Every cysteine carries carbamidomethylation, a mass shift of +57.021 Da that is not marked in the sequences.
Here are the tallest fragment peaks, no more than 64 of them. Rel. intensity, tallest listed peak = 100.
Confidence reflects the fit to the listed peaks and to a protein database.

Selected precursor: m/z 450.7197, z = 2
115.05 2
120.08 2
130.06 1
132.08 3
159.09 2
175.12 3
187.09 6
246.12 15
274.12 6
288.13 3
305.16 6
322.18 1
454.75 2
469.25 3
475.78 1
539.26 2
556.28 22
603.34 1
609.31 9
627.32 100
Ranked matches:
1. SWASFFR - very strong
Modified residues: none; Calculated mass: 899.4290 Da; Precursor mass error: -4.6 ppm; Backbone bonds with an ion: 5 of 6; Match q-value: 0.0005; Source protein: 2-oxoglutarate dehydrogenase, mitochondrial (PPAR00522_LOCUS21743, A0A7S0YTI5); Protein positions: 70-76; Precursor neutral mass: 899.425 Da; Residues whose order the peaks leave open: S1-W2
Annotation:
115.05 2 ?
120.08 2 imm F
130.06 1 ?
132.08 3 ?
159.09 2 imm W
175.12 3 y1
187.09 6 ?
246.12 15 a2
274.12 6 b2
288.13 3 ?
305.16 6 y2-NH3
322.18 1 y2
454.75 2 ?
469.25 3 y3
475.78 1 ?
539.26 2 y4-NH3
556.28 22 y4
603.34 1 ?
609.31 9 y5-H2O
627.32 100 y5

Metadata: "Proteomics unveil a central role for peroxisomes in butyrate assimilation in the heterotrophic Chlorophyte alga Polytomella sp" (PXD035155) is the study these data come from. The analysed material came from Polytomella sp. SAG 198.80. Conditions of this sample: strain: SAG 198.80; material: cells; medium: HAP medium with acetate (1 gC/L); time: exponential growth phase. Proteins were proteolysed with trypsin. Note that the instrument was Q Exactive HF.